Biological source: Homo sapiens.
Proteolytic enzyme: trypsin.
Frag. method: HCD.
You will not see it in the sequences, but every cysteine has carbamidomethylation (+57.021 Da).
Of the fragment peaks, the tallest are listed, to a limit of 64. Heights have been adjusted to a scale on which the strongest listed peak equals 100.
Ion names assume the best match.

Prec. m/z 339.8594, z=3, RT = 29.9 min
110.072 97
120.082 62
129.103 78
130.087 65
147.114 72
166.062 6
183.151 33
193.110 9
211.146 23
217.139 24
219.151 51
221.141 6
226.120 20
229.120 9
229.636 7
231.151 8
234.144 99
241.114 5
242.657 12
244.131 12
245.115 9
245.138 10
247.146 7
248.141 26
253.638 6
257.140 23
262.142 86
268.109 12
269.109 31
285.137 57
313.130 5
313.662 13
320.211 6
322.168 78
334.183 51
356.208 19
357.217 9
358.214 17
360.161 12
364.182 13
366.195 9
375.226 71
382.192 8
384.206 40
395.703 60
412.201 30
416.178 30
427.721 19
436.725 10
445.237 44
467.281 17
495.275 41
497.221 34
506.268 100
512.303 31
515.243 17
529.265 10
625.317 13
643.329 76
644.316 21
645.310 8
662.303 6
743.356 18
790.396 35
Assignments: y1 +K (147.11) | y2 +D (262.14) | y3 +L (375.23) | y4 +M (506.27) | y4 2+ (253.64) | y5 +H (643.33) | y5 2+ (322.17) | y6 +F (790.40) | y6 2+ (395.70) | y7 2+ +V (445.24) | b4 (512.30) | y1-H2O (129.10) | y1-NH3 (130.09) | y2-H2O (244.13) | y2-NH3 (245.12) | y3-H2O (357.22) | y5-H2O (625.32) | y7-NH3 2+ (436.73) | b2-NH3 (211.15) | b3-NH3 (358.21) | b4-NH3 (495.28) | b4-NH3 2+ (248.14) | b5-NH3 2+ (313.66) | b7-NH3 2+ (427.72) | parent-NH3 3+ (334.18) | int(VF-CO) (219.15) | int(LD) (229.12) | int(HM-CO) (241.11) | int(VF) (247.15) | int(FH-CO) (257.14) | int(HM) (269.11) | int(FH) (285.14) | int(MLD) (360.16) | int(HML) (382.19) | int(VFH) (384.21) | int(FHM) (416.18) | int(HMLD) (497.22) | int(VFHM) (515.24) | int(FHML) (529.27) | Imm-H (110.07) | Imm-F (120.08)
Call: KVFHMLDK
ID confidence: 0.99
Formula: C47H76N12O11S
Monoisotopic mass: 1016.5477 Da
Bond coverage: 7 of 7
Protein match: Parvalbumin alpha (PVALB, P20472)
Protein positions: 46-53
Protein's organism: Homo sapiens
Neutral mass: 1016.556 Da